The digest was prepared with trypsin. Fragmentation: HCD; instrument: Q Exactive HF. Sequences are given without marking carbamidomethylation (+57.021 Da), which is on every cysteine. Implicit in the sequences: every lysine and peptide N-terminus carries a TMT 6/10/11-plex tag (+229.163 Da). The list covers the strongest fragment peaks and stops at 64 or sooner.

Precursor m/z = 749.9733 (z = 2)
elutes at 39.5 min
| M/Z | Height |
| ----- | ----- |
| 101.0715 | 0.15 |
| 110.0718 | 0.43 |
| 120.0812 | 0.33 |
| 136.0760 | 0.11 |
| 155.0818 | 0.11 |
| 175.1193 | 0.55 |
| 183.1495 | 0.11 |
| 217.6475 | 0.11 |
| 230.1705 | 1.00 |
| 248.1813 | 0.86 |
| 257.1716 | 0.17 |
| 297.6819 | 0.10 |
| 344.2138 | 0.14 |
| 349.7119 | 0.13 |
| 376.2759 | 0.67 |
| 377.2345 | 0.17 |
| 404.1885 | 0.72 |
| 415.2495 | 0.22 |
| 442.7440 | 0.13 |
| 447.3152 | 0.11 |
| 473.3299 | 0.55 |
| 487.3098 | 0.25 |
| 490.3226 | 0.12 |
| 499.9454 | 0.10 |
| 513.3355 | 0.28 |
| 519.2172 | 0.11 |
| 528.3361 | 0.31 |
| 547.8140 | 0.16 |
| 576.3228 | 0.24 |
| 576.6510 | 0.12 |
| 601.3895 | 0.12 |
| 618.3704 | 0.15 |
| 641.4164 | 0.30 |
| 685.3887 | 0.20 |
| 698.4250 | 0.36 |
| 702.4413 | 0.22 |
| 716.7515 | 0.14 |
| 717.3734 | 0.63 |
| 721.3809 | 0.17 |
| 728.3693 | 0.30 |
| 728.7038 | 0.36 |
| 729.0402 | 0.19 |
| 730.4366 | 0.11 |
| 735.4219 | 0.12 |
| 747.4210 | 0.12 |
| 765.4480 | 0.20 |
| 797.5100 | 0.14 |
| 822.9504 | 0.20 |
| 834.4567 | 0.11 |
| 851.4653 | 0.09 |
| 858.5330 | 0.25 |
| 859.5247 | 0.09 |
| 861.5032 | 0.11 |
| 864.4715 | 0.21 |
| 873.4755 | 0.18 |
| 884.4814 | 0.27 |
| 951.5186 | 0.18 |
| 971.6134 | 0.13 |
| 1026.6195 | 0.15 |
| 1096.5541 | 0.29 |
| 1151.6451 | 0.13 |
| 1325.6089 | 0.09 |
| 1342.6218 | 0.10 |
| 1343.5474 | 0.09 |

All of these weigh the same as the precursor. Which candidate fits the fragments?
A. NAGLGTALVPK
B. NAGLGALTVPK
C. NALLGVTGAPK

Answer: C

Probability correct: 99%
Fragment ions: 376.2759 -> y1 +K; 473.3299 -> y2 +P; 601.3895 -> y4 +GA; 702.4413 -> y5 +T; 858.5330 -> y7 +GV; 971.6134 -> y8 +L; 344.2138 -> b1 +N; 415.2495 -> b2 +A; 528.3361 -> b3 +L; 641.4164 -> b4 +L; 797.5100 -> b6 +GV; 1026.6195 -> b9 +TGA; 230.1705 -> tag ion